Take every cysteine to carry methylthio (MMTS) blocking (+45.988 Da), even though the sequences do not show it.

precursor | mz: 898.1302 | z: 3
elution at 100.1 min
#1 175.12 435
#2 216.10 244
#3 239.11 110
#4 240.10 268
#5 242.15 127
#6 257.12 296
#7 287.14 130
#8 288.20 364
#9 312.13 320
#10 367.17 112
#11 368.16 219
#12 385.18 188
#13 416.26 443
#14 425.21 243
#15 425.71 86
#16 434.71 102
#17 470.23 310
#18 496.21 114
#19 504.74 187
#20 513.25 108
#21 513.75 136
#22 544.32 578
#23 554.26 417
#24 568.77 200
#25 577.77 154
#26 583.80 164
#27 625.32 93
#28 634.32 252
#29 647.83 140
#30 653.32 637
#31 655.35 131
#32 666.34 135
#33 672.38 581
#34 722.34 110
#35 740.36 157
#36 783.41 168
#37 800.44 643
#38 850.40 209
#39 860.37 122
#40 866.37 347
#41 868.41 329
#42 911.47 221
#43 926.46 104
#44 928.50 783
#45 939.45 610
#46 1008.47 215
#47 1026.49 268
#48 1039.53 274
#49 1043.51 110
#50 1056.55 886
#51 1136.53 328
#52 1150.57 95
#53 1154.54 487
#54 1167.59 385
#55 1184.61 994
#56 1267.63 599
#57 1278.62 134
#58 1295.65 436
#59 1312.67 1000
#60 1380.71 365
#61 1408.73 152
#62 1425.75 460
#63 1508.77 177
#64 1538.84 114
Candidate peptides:
* SSHIEVSQASQLLQQQQQQQQLR, 0.99
PTMs: none; Molecular formula: C111H186N38O40; Calculated mass: 2691.3689 Da; Mass error: -0.0 ppm; Share of listed intensity explained: 88%; Backbone bonds with an ion: 20 of 22; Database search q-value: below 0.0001; Protein's organism: Mus musculus
Peaks accounted for:
y1 175.12
int(SQ) 216.10
int(QL) 242.15
int(QQ) 257.12
int(SQA) 287.14
y2 288.20
b3 312.13
int(QQQ) 385.18
y3 416.26
b4 425.21
b8-H2O++ 425.71
b8++ 434.71
b9++ 470.23
b10-H2O++ 504.74
b10++ 513.75
y4 544.32
b5 554.26
b11-H2O++ 568.77
b11++ 577.77
b12++ 634.32
b6 653.32
y5-NH3 655.35
y5 672.38
b7-H2O 722.34
b7 740.36
y6-NH3 783.41
y6 800.44
b8-H2O 850.40
b8 868.41
y7-NH3 911.47
y7 928.50
b9 939.45
b10-H2O 1008.47
b10 1026.49
y8-NH3 1039.53
y8 1056.55
b11-H2O 1136.53
b11 1154.54
y9-NH3 1167.59
y9 1184.61
b12 1267.63
y10-NH3 1295.65
y10 1312.67
b13 1380.71
y11-NH3 1408.73
y11 1425.75
b14 1508.77
y12 1538.84

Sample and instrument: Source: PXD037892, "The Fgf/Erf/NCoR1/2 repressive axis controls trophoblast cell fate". The sample under study is from Mus musculus. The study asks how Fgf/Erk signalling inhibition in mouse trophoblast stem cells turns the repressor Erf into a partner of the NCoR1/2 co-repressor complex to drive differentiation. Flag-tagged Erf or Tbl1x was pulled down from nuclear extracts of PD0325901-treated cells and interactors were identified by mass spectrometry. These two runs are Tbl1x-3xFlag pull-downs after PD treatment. Sample details: strain: TSGFP trophoblast stem cell line; material: trophoblast stem cells; genotype: Tbl1x-3xFlag overexpression; treatment: PD0325901; dose: 3 µM; extract: anti-FLAG co-immunoprecipitation of nuclear extract, on-bead digest; method: Orbitrap Fusion Lumos. Protein digestion was performed with trypsin. Fragmentation was carried out by HCD.